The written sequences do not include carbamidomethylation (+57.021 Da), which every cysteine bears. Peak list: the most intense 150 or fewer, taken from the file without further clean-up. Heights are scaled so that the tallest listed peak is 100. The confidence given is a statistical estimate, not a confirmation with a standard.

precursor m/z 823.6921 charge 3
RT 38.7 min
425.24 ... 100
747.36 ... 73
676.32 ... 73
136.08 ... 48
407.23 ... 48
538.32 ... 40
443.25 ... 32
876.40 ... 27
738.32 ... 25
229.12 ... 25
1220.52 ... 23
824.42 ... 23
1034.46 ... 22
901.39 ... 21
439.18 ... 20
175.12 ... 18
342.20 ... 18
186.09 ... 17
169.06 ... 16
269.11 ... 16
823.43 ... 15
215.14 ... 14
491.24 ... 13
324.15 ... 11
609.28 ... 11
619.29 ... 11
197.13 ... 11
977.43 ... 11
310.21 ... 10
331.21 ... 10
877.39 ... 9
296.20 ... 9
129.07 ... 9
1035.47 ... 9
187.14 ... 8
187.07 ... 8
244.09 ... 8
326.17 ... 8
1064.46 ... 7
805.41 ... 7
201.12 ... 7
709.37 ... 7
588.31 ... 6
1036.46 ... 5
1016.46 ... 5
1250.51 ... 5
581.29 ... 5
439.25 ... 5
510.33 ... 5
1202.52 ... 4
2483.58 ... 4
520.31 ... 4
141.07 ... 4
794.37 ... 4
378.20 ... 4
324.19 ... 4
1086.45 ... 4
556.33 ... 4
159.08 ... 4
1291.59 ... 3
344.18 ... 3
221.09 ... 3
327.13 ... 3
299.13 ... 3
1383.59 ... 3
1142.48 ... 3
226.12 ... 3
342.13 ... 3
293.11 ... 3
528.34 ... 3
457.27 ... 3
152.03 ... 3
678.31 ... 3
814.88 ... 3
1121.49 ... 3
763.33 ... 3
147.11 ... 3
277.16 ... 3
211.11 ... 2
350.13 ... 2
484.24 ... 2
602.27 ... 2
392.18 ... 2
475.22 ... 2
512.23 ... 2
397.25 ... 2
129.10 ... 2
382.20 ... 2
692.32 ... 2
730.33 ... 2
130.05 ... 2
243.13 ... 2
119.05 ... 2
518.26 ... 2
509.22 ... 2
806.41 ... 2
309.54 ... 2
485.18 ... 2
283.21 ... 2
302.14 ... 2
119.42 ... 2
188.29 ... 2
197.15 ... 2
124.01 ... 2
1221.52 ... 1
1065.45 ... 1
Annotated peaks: 747.36 (y7); 676.32 (y6); 136.08 (Imm-Y); 876.40 (y8); 1220.52 (y12); 1034.46 (y10); 439.18 (int PPED); 175.12 (y1); 186.09 (b2); 169.06 (b2-NH3); 491.24 (y4); 324.15 (int PPE); 609.28 (int PPEDGI); 619.29 (y5); 977.43 (y9); 331.21 (y3); 1035.47 (y10 iso1); 244.09 (int GEG); 1016.46 (y10-H2O); 1202.52 (y12-H2O); 794.37 (b8); 1086.45 (b10); 1383.59 (y13); 1142.48 (y21++); 342.13 (int PED); 350.13 (int YGE); 602.27 (y5-NH3); 512.23 (int PEDGI); 730.33 (y7-NH3); 509.22 (y10-NH3++); 1221.52 (y12 iso1)
Candidates:
- GQPPEDGIEYYGEGTEAGQCGVR (confidence 0.99)
Calculated mass: 2468.0550 Da
Explained intensity: 42%
Cleavages seen: 13 of 22
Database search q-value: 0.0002
Source protein: Fasciclin-3 isoform X1 (LOC724243, A0A7M7MS10)
Residues whose order the peaks leave open: G1-Q2, P3-I8, E9-Y10, G12-E13, G21-V22

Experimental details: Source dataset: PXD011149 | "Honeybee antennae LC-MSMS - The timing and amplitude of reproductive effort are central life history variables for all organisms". Sample: Apis mellifera. The proteins had been digested by trypsin. The data come from Q Exactive.